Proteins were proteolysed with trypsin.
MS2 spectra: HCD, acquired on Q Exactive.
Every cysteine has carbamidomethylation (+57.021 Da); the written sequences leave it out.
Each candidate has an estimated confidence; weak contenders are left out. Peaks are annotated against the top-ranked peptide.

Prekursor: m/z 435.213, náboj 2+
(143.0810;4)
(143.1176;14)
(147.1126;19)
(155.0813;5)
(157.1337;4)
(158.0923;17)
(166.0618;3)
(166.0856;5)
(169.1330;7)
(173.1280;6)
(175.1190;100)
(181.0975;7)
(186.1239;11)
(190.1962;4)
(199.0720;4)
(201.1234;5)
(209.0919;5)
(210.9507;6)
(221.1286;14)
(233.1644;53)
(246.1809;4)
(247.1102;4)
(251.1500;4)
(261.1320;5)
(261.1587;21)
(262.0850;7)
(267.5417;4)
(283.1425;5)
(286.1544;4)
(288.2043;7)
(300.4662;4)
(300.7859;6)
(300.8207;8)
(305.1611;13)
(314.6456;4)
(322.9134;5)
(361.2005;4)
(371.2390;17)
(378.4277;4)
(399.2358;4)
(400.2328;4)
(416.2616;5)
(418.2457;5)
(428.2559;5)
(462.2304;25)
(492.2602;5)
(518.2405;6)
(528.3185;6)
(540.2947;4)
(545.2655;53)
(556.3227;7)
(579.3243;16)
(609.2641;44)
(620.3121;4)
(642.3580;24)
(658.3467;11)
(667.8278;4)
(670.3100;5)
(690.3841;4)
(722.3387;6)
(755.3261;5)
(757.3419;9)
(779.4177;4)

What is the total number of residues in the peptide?
Length: 7 residues.

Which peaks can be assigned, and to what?
175.1190,y1 +R
462.2304,y4 +SAE
609.2641,y5 +M(+15.99)
722.3387,y6 +L
261.1587,b2 +FL
158.0923,y1-17
286.1544,y2-18
545.2655,y5-64
658.3467,y6-64
233.1644,a2

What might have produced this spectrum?
FLM(+15.99)SAER [0.95]

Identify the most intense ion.
m/z 175.1190 = y1; the last residue (R), charge 1+.